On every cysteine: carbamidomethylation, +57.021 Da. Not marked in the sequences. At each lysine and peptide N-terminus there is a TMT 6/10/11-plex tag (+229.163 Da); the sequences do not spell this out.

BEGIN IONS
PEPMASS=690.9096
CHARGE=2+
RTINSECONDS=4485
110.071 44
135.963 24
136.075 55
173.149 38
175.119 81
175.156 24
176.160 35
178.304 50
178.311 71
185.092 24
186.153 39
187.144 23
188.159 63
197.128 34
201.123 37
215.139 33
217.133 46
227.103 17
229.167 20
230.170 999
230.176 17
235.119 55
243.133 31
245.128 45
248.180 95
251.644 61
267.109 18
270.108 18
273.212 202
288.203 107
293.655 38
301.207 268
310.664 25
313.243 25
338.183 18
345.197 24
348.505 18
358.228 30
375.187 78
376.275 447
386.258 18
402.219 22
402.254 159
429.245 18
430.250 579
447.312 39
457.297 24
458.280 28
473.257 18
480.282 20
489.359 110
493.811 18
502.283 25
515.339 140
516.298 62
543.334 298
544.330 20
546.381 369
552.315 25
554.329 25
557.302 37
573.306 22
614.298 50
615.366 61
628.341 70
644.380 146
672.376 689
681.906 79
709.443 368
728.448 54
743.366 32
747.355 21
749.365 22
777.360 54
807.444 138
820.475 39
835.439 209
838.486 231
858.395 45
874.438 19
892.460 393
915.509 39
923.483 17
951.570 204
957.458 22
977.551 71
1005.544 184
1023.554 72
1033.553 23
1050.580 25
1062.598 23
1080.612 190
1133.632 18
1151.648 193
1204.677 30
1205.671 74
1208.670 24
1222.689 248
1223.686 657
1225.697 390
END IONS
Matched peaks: [(376.275, "y1"), (489.359, "y2"), (546.381, "y3"), (709.443, "y4"), (838.486, "y5"), (951.570, "y6"), (1080.612, "y7"), (301.207, "b1"), (430.250, "b2"), (543.334, "b3"), (672.376, "b4"), (835.439, "b5"), (892.460, "b6"), (1005.544, "b7"), (820.475, "y5-H2O"), (1062.598, "y7-H2O"), (273.212, "a1"), (402.254, "a2"), (515.339, "a3"), (644.380, "a4"), (807.444, "a5"), (977.551, "a7"), (681.906, "parent-H2O++"), (215.139, "int(EL-CO)"), (243.133, "int(EL)"), (136.075, "Imm-Y"), (230.170, "cleaved tag")]
ID: AELEYGLK (confident)
Theoretical neutral mass: 1379.8066 Da
Bonds covered: 7 of 7
Neutral mass: 1379.805 Da

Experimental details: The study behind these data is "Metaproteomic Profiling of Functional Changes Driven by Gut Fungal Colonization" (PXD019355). The biological material was derived from Mus musculus. Experimental condition: material: jejunal tissue. Proteolysis: trypsin. Recorded with HCD fragmentation (instrument: Orbitrap Fusion Lumos).